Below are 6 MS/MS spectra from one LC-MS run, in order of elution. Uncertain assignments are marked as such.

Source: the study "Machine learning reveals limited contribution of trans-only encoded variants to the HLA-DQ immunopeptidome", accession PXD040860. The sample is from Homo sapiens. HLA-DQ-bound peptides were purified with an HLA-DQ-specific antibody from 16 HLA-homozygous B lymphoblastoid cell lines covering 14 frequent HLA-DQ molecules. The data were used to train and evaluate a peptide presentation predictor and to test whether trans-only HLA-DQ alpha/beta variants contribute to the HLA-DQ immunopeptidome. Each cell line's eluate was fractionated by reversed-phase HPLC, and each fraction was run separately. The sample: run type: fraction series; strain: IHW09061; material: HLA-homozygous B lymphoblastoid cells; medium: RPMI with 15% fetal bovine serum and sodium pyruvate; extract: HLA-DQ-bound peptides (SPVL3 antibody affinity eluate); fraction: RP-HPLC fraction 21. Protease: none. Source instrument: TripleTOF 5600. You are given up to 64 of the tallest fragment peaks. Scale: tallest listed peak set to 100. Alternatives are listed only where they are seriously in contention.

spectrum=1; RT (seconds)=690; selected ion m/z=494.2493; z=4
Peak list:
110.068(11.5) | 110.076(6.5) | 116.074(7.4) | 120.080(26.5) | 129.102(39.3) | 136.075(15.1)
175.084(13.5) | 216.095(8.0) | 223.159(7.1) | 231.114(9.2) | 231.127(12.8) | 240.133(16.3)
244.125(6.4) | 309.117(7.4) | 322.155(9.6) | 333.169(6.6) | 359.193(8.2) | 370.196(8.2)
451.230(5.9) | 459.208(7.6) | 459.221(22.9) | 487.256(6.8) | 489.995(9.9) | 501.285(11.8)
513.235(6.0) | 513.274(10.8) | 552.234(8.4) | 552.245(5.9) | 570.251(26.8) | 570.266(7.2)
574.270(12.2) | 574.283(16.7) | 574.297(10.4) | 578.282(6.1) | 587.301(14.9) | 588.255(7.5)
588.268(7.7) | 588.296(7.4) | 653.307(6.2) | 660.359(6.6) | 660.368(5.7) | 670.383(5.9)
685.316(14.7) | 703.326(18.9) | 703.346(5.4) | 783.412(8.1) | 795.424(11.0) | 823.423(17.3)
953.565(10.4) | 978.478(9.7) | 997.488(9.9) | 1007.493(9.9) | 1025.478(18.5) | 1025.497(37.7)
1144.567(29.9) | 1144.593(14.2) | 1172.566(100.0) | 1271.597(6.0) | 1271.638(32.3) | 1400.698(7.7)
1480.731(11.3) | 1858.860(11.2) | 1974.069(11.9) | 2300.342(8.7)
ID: SEPFLEKPVPDM[Oxidation]TQVSGP, fair
Ions assigned: 116.074 -> y1; 359.193 -> y4; 487.256 -> y5; 588.296 -> y6; 1271.638 -> y12; 1400.698 -> y13; 574.283 -> b5; 703.326 -> b6; 1858.860 -> b17; 570.266 -> y6-H2O; 685.316 -> b6-H2O; 489.995 -> precursor-NH3++++; 244.125 -> int VSG; 120.080 -> immonium F

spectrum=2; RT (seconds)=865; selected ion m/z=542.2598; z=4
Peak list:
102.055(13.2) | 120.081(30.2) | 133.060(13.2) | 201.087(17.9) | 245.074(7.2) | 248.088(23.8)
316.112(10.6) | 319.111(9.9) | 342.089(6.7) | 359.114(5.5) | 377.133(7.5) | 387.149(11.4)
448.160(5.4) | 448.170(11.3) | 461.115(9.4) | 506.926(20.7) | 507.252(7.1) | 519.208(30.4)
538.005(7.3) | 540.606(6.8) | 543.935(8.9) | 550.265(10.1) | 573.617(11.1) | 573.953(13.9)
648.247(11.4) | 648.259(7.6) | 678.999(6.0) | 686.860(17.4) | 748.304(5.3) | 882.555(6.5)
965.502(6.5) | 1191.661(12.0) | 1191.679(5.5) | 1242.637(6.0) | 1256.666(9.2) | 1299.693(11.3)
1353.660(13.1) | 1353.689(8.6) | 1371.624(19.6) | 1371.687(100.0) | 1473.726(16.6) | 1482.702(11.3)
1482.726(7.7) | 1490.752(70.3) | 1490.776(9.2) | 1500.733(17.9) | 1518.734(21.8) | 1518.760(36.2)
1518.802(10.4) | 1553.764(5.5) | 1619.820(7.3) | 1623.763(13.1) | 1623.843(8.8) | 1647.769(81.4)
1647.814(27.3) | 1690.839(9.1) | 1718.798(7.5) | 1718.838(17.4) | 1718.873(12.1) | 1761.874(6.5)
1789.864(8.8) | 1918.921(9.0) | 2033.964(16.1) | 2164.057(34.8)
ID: unidentified

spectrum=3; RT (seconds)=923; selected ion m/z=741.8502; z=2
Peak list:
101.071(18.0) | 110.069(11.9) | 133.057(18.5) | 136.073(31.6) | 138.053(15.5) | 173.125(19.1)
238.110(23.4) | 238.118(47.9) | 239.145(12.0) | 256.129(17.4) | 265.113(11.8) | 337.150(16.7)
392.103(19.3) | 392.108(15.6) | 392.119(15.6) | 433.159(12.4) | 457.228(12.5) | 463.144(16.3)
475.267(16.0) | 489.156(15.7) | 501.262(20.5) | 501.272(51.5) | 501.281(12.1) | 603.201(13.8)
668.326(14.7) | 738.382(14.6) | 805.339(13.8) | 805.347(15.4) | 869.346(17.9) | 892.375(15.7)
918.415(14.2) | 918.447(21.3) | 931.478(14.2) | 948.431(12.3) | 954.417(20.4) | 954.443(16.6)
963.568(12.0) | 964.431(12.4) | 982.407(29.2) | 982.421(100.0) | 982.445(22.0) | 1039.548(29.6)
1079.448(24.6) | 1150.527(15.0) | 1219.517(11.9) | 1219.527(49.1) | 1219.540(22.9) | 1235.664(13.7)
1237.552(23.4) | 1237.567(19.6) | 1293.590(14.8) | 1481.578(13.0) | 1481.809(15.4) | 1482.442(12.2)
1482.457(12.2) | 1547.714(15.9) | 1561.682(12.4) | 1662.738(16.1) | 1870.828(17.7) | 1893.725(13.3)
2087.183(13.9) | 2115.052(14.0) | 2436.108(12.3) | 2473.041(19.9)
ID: DEM[Oxidation]AKYDLPASIN, firm
Formula: C63H99N15O24S | Monoisotopic mass: 1481.6708 Da | Backbone bonds with an ion: 8 of 12
Ions assigned: 133.057 -> y1; 501.262 -> y5; 392.108 -> b3; 463.144 -> b4; 869.346 -> b7; 982.421 -> b8; 1079.448 -> b9; 1150.527 -> b10; 1237.552 -> b11; 805.339 -> b7-CH4SO; 918.415 -> b8-CH4SO; 964.431 -> b8-H2O; 1219.527 -> b11-H2O; 954.417 -> a8; 238.118 -> int PAS-H2O; 256.129 -> int PAS; 136.073 -> immonium Y

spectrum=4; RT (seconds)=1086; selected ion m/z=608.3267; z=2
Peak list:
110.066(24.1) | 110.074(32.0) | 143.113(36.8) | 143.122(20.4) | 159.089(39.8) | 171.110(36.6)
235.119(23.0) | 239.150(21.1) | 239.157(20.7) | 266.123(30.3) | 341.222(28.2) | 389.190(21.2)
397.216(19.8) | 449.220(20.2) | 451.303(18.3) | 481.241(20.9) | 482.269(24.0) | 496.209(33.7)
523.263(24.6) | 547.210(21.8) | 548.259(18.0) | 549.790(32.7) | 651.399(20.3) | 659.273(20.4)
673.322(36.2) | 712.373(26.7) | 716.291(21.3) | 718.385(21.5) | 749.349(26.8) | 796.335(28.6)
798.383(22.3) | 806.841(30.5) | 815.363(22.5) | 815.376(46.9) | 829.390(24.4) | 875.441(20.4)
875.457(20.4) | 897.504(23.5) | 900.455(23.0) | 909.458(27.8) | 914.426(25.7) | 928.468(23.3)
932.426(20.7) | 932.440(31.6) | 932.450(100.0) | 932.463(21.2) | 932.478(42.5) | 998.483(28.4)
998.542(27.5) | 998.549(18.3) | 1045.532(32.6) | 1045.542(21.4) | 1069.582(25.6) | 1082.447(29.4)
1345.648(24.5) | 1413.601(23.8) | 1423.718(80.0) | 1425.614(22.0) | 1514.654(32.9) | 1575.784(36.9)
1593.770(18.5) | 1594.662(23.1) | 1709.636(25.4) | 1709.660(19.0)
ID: GILGYTEHQVV, good
Formula: C55H86N14O17 | Monoisotopic mass: 1214.6295 Da | Backbone bonds with an ion: 6 of 10
Ions assigned: 482.269 -> y4; 712.373 -> y6; 875.441 -> y7; 932.450 -> y8; 1045.532 -> y9; 523.263 -> y9++; 171.110 -> b2; 341.222 -> b4; 549.790 -> b10++; 914.426 -> y8-H2O; 143.122 -> a2; 496.209 -> int TEHQ; 110.074 -> immonium H

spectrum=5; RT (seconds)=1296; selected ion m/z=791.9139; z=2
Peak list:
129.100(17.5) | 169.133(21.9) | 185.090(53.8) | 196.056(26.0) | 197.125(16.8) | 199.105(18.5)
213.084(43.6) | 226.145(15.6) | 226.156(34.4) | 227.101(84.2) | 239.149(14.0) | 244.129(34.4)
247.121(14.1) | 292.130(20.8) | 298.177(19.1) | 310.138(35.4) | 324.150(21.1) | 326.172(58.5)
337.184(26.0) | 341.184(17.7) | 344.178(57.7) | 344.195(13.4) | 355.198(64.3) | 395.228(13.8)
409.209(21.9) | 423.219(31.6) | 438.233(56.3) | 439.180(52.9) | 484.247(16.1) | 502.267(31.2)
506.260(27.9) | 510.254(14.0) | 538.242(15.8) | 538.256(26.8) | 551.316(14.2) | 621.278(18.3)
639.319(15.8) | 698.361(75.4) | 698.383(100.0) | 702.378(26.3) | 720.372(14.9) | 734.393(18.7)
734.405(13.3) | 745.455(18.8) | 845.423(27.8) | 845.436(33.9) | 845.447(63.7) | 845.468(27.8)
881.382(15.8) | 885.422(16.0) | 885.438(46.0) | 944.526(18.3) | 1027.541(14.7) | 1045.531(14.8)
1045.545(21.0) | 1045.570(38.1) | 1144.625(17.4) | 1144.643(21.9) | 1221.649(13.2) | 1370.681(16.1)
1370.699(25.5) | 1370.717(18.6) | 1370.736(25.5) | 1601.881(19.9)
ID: DPPEVTVFPKEPVE, good
Formula: C73H111N15O24 | Monoisotopic mass: 1581.7926 Da | Backbone bonds with an ion: 10 of 13
Ions assigned: 247.121 -> y2; 344.178 -> y3; 698.361 -> y6; 845.436 -> y7; 423.219 -> y7++; 944.526 -> y8; 1045.545 -> y9; 1144.625 -> y10; 1370.717 -> y12; 734.393 -> y13++; 213.084 -> b2; 310.138 -> b3; 439.180 -> b4; 538.256 -> b5; 639.319 -> b6; 885.438 -> b8; 326.172 -> y3-H2O; 1027.541 -> y9-H2O; 292.130 -> b3-H2O; 621.278 -> b6-H2O; 720.372 -> b7-H2O; 1221.649 -> b11-H2O; 185.090 -> a2; 510.254 -> a5; 324.150 -> int PPE; 337.184 -> int PKE-H2O; 344.195 -> int VFP; 355.198 -> int PKE; 502.267 -> int FPKE; 551.316 -> int PKEPV

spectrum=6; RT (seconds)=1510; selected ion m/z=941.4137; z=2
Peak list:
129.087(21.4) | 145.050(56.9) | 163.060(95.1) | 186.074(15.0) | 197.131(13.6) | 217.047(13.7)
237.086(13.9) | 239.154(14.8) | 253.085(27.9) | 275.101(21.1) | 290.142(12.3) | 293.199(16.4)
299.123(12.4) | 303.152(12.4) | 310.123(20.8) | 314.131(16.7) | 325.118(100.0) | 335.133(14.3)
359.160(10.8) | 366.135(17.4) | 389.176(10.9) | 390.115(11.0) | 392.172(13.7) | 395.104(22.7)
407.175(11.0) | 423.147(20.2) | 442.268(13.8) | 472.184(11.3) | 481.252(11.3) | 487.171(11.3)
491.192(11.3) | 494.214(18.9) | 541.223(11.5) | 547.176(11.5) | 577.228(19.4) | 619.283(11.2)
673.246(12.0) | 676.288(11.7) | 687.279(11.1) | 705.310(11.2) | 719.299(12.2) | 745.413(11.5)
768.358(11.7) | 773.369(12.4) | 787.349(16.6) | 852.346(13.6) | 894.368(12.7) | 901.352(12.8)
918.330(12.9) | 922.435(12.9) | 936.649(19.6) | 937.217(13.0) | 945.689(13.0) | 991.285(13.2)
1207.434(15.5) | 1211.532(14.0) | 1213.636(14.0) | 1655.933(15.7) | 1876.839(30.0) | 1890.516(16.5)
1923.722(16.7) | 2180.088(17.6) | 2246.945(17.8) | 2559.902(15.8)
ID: unknown